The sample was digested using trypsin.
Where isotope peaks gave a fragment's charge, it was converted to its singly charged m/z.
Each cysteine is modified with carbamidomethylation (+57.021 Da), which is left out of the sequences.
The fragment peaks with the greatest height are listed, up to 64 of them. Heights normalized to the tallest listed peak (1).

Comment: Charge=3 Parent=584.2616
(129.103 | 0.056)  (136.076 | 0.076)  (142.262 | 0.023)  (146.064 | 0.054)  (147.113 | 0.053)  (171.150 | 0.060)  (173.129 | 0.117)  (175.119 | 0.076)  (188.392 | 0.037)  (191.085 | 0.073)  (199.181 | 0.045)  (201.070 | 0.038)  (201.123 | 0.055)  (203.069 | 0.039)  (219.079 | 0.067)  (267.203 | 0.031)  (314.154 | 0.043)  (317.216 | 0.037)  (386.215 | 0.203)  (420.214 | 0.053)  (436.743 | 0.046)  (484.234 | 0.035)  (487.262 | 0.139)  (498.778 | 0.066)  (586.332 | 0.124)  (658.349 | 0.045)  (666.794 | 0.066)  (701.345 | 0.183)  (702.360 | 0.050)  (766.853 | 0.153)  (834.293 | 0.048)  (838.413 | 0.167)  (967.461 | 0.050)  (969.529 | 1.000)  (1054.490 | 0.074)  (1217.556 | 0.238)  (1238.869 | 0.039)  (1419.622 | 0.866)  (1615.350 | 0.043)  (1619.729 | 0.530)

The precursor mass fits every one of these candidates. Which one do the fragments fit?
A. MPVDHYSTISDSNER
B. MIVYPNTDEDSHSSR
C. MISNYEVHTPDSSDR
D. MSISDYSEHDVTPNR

The answer is D, MSISDYSEHDVTPNR. b and y ions matched to peaks: 2 for A, 2 for B, 3 for C and 14 for D.

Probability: 0.99
Assigned peaks: {"175.119": "y1 +R", "386.215": "y3 +PN", "487.262": "y4 +T", "586.332": "y5 +V", "838.413": "y7 +HD", "967.461": "y8 +E", "484.234": "y8++", "1054.490": "y9 +S", "1217.556": "y10 +Y", "666.794": "y11++ +D", "1419.622": "y12 +S", "766.853": "y13++ +I", "1619.729": "y14 +S", "219.079": "b2 +MS", "201.070": "b2-H2O", "314.154": "b3-H2O", "191.085": "a2", "173.129": "internal SI-CO", "201.123": "internal SI", "136.076": "imm(Y)"}